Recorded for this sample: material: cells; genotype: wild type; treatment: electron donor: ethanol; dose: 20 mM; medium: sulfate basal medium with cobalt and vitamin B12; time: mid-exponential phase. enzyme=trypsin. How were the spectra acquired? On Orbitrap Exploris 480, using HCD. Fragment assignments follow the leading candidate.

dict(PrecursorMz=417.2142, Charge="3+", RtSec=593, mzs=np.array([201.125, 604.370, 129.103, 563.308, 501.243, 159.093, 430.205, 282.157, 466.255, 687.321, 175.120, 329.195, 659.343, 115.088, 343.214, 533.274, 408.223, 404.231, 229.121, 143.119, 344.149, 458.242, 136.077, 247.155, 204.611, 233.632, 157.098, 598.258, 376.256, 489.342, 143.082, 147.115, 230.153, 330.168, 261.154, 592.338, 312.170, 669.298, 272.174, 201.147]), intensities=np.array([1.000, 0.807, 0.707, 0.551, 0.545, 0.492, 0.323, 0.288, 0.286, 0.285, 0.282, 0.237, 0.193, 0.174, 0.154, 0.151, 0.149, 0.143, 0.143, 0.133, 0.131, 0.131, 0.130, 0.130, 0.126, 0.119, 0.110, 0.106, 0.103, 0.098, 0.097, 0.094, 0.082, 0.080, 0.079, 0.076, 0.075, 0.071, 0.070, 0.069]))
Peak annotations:
| m/z | ion |
|---|---|
| 175.120 | y1 |
| 272.174 | y2 |
| 329.195 | y3 |
| 466.255 | y4 |
| 233.632 | y4(2+) |
| 563.308 | y5 |
| 282.157 | y5(2+) |
| 430.205 | b4 |
| 501.243 | b5 |
| 687.321 | b6 |
| 312.170 | y3-NH3 |
| 159.093 | immonium W |
Peptide call: RASDAWPHGPR (high)
Theoretical neutral mass: 1248.6112 Da
Precursor mass error: +7.6 ppm
Matched intensity: 39%
Bond coverage: 7 of 10
Stretches of unproven order: R1-D4